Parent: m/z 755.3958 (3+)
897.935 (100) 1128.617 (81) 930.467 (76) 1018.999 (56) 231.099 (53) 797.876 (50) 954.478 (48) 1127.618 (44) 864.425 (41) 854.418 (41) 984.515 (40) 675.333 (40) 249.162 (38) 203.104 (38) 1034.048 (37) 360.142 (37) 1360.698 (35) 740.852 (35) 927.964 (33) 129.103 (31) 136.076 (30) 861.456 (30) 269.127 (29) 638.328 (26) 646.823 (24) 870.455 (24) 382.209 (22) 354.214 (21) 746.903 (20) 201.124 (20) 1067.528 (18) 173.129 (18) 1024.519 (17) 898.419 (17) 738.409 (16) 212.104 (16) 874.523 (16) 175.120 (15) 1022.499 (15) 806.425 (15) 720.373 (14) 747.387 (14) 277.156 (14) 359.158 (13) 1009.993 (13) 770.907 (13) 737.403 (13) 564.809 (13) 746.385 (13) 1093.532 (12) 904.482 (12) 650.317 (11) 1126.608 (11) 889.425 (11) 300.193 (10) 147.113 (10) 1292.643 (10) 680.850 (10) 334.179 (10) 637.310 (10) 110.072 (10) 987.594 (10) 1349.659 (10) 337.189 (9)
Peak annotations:
147.113: y1 +K
638.328: y5
864.425: y7 +PE
1022.499: y9 +SA
1093.532: y10 +A
1360.698: y13 +PVA
680.850: y13++
277.156: b2 +YL
334.179: b3 +G
904.482: b9
129.103: y1-H2O
249.162: a2
110.072: immonium H
136.076: immonium Y
Top candidate: YLGVDTAALPVAASAPEPQHEK
Probability correct: 0.90
Chemical formula: C101H158N26O33; Monoisotopic mass: 2263.1485 Da; Error: +7.5 ppm; Bonds covered: 8 of 21; From protein: Carbon monoxide dehydrogenase (DEACI_1092, A0A8S0W798); Species: Acididesulfobacillus acetoxydans; Residues whose order the peaks leave open: Y1-L2, V4-L9, P10-A12, S14-A15, P16-E17, P18-E21
Looks chimeric with: TEELSLNMGPQHPSMHGVFR, charge 3, m/z 756.36; its peaks: y1 175.120, b2 231.099, b3 360.142, y6 746.385, y8 930.467, y9 1067.528, y11 1292.643, y12 1349.659

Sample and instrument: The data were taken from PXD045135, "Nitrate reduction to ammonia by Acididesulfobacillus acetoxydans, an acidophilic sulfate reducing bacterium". The sample was obtained from Acididesulfobacillus acetoxydans. Sample conditions: strain: DSM 29876; material: cells; medium: anoxic basal medium with glycerol and yeast extract; time: mid-exponential phase; treatment: nitrate as electron acceptor (20 mM nitrate). Digestion of the proteins employed trypsin. The measurements used Orbitrap Exploris 480 as the mass spectrometer and HCD for fragmentation.